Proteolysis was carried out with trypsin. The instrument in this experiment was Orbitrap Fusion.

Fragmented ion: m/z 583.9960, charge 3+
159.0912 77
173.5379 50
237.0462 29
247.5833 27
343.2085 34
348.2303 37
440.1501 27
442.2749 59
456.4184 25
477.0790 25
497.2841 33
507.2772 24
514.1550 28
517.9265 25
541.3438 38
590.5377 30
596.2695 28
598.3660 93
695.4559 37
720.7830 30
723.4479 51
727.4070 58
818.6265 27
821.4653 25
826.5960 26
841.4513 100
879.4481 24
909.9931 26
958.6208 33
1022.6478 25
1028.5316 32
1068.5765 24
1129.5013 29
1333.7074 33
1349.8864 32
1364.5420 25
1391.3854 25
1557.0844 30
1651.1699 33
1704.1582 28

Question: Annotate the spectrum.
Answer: W immonium at 159.09, y3 at 343.21, y4 at 442.27, b4 at 497.28, y5 at 541.34, y6 at 598.37, a6 at 695.46, b6 at 723.45, y7 at 727.41, y8 at 841.45

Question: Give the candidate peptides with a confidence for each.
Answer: RKPDLLWNEGVVPAR
Chance of being right: 0.99

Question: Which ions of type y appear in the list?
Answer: y3, y4, y5, y6, y7 and y8.